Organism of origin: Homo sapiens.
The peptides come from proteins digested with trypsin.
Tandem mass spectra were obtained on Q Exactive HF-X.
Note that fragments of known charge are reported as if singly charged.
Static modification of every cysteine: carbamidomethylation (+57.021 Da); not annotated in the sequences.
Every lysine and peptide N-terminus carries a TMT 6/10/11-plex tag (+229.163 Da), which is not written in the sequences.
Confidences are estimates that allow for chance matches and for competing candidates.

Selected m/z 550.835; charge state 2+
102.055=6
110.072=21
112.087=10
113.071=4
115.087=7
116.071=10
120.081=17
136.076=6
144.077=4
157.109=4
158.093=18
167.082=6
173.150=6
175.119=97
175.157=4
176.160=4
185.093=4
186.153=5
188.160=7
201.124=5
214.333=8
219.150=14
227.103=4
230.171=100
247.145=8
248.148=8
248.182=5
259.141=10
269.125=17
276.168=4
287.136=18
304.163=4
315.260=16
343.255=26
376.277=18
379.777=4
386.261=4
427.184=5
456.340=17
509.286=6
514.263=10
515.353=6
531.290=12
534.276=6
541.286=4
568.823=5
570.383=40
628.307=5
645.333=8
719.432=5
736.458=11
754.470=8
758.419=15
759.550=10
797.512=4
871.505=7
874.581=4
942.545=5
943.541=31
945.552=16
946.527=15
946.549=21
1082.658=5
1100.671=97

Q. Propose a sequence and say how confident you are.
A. LLNPSATR 98%

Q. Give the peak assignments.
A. 175.119 y1+; 276.168 y2+; 531.290 y5+; 645.333 y6+; 758.419 y7+; 343.255 b1+; 456.340 b2+; 570.383 b3+; 754.470 b5+; 157.109 y1-H2O+; 158.093 y1-NH3+; 259.141 y2-NH3+; 514.263 y5-NH3+; 628.307 y6-NH3+; 736.458 b5-H2O+; 315.260 a1+; 1100.671 parent+; 112.087 immonium R-NH3; 230.171 cleaved tag